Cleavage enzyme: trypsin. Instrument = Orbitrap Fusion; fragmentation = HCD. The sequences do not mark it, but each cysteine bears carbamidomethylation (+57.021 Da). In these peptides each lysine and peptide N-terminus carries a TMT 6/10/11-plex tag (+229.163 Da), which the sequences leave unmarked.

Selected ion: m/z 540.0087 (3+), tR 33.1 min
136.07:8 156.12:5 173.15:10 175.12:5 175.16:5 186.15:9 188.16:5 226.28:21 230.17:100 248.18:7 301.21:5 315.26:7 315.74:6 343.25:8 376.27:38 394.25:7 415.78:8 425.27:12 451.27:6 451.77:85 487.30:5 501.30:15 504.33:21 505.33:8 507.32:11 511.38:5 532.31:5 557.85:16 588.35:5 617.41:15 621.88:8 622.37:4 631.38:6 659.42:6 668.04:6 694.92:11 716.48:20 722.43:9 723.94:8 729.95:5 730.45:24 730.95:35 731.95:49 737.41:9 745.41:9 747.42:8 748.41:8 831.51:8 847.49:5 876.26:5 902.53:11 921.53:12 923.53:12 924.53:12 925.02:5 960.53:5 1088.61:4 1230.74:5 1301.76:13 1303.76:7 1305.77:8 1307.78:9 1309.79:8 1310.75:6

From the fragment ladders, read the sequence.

The precursor has m/z 540.0087 and charge 3+, which gives a neutral mass of 1617.004 Da.

y ions read from the C-terminal end; the starting point is water plus a proton (19.018):
y1 376.27: +357.25 = K(+229.16)
y2 504.33: +128.06 = Q
y3 617.41: +113.08 = L/I
y4 716.48: +99.07 = V
y5 831.51: +115.03 = D
From the end of the y ladder to the whole peptide (MH+): 786.50 = a stretch that the mass alone does not identify

b series | from N-terminus | start H+ (1.007):
b1 301.21: +300.20 = A with the terminal +229.16
b ion 902.53: +601.32 = a stretch that the mass alone does not identify

Joining the ladders at b 301.21 and y 831.51: 486.30 = a gap that could be E + K(+229.16)

That gives A<gap 486.30>DVLQK; these steps do not settle the rest. Read L as L or I.

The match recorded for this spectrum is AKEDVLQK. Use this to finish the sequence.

- K[TMT6plex]E: calculated 486.300, observed 486.30
Whole peptide: calculated 1617.007 Da, measured 1617.004.

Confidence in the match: 0.99
Matched peaks: whole tag at 230.17, b4++ at 451.77, y1 at 376.27, y2 at 504.33, y4 at 716.48, b6++ at 557.85, y3 at 617.41, b5++ at 501.30, b4 at 902.53, b7++ at 621.88, y5 at 831.51, b3++ at 394.25, y7++ at 659.42, y2-NH3 at 487.30, b1 at 301.21